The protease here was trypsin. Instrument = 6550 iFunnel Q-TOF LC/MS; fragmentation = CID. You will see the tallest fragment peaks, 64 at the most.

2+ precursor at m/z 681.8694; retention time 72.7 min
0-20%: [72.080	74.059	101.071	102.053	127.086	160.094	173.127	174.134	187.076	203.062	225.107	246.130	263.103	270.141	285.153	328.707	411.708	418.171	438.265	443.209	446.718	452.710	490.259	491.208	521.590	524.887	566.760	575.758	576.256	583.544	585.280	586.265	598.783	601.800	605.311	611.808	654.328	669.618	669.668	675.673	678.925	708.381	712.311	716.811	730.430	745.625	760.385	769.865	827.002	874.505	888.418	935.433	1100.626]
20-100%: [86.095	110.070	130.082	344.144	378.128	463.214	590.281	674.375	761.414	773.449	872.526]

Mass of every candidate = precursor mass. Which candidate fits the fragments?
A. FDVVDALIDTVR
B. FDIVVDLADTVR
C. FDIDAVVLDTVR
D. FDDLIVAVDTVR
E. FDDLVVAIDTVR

Choose E, FDDLVVAIDTVR. Matches among the b and y ions: 5 for A, 4 for B, 6 for C, 6 for D and 10 for E.

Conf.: 99%
Explained peaks:
490.259,y4
674.375,y6
773.449,y7
872.526,y8
1100.626,y10
263.103,b2
378.128,b3
491.208,b4
590.281,b5
760.385,b7
463.214,a4
344.144,internal DDL
443.209,internal DDLV
72.080,imm. V
74.059,imm. T
86.095,imm. L/I